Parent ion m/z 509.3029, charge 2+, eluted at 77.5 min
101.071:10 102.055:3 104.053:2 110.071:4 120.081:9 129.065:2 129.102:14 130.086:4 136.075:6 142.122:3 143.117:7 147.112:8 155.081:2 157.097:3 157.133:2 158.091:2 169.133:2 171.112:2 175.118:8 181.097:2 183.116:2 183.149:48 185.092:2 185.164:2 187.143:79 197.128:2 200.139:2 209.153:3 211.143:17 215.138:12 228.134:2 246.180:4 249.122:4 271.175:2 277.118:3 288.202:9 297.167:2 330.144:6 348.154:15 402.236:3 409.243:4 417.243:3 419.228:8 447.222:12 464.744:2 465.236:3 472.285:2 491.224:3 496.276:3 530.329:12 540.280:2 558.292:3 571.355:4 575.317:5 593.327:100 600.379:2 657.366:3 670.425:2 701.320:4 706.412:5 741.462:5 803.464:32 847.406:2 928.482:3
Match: TLPIPSYVK, probability 99%
Modifications: none
Molecular formula: C49H80N10O13
Theoretical neutral mass: 1016.5906 Da
Precursor mass error: +0.6 ppm
Cleavages seen: 7 of 8
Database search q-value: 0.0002
From protein: Endolytic peptidoglycan transglycosylase RlpA (rlpA, Q9KTF4)
Order taken from the database: T1-L2
Peak identities:
y1-18	129.102
y1-17	130.086
immonium Y	136.075
y1	147.112
PS-28 internal	157.097
LP-28 internal	183.149
PS internal	185.092
a2	187.143
b2-18	197.128
LP internal	211.143
b2	215.138
y2	246.180
y5(2+)	297.167
PSY-18 internal	330.144
PSY internal	348.154
y7(2+)	402.236
y3	409.243
PSYV internal	447.222
y4	496.276
PIPSY internal	558.292
y5-18	575.317
y5	593.327
y6	706.412
y7	803.464

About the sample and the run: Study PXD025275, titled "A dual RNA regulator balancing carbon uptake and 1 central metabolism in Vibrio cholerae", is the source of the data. Organism of origin: Vibrio cholerae O1 biovar El Tor str. N16961. Experimental condition: material: cell lysate immunoprecipitate; genotype: wild type with SPA-tagged vcdP over-expression plasmid; treatment: anti-FLAG pull-down; medium: LB; time: mid-log phase. The digesting enzyme was trypsin. Instrument: Q Exactive Plus; fragmentation: HCD.